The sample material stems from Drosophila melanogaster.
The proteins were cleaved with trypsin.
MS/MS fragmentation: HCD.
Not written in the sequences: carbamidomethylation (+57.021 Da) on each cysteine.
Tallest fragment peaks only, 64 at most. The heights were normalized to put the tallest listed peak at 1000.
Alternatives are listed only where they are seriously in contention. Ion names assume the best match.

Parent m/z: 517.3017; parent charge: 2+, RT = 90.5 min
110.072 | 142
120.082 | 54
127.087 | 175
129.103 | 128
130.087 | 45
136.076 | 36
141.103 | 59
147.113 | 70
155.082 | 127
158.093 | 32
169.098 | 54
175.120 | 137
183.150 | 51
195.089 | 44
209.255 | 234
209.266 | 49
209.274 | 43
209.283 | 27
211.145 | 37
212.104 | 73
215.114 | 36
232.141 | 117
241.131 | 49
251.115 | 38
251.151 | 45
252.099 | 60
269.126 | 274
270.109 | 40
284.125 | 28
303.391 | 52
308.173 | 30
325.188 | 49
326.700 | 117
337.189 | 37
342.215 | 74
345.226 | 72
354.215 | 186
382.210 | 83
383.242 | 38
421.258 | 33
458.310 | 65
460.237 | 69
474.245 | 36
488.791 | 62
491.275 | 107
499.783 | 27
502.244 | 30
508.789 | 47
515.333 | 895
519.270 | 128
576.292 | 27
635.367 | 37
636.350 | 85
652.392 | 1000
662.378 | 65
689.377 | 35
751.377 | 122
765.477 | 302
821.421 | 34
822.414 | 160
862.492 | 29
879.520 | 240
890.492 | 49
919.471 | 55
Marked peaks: y1 +R (175.120) | y2 +G (232.141) | y3 +I (345.226) | y4 +L (458.310) | y5 +G (515.333) | y6 +H (652.392) | y6++ (326.700) | y7 +L (765.477) | y7++ (383.242) | y8 +N (879.520) | y9++ +P (488.791) | b2 +GP (155.082) | b3 +N (269.126) | b4 +L (382.210) | b5 +H (519.270) | b6 +G (576.292) | b7 +L (689.377) | y1-NH3 (158.093) | y2-NH3 (215.114) | y6-NH3 (635.367) | y8-NH3 (862.492) | b3-H2O (251.115) | b3-NH3 (252.099) | b5-NH3 (502.244) | a2 (127.087) | a3 (241.131) | a4 (354.215) | a5 (491.275) | precursor-NH3++ (508.789) | int HG (195.089) | int PN (212.104) | int LH (251.151) | int LHG (308.173) | int PNL (325.188) | int LHGL (421.258) | immonium H (110.072)
Top candidate: GPNLHGLIGR, probability 99%
Mods: none
Molecular formula: C45H76N16O12
Error: +5.8 ppm
Bond coverage: 9 of 9
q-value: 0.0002
Specificity: one end was not made by the enzyme